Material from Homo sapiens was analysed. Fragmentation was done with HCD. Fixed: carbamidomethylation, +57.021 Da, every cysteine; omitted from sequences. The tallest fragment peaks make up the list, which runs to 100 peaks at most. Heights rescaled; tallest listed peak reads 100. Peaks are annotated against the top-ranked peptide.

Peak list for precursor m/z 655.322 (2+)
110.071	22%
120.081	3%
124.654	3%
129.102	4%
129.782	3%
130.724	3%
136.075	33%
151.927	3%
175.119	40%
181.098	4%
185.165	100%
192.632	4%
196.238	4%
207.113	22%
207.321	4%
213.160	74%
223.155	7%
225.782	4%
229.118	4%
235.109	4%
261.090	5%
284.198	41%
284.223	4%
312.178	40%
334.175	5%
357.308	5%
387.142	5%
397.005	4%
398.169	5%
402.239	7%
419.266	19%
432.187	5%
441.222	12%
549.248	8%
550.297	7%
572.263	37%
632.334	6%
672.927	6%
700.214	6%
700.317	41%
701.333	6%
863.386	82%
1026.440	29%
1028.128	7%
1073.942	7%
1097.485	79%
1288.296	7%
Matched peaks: y1 (175.119) | y2 (312.178) | y3 (441.222) | y4 (572.263) | y5 (700.317) | y6 (863.386) | y7 (1026.440) | y8 (1097.485) | y8²⁺ (549.248) | b2 (213.160) | b3 (284.198) | a2 (185.165) | internal-AY-CO (207.113) | internal-AY (235.109) | internal-ME (261.090) | internal-VAY (334.175) | internal-AYY (398.169) | imm(H) (110.071) | imm(Y) (136.075)
Candidates, best first:
1) LVAYYQMEHR [0.99]
Mods: none | Formula: C59H88N16O16S | Bond coverage: 8 of 9 | Protein: NCK-interacting protein with SH3 domain (NCKIPSD, Q9NZQ3) | Observed mass: 1308.629 Da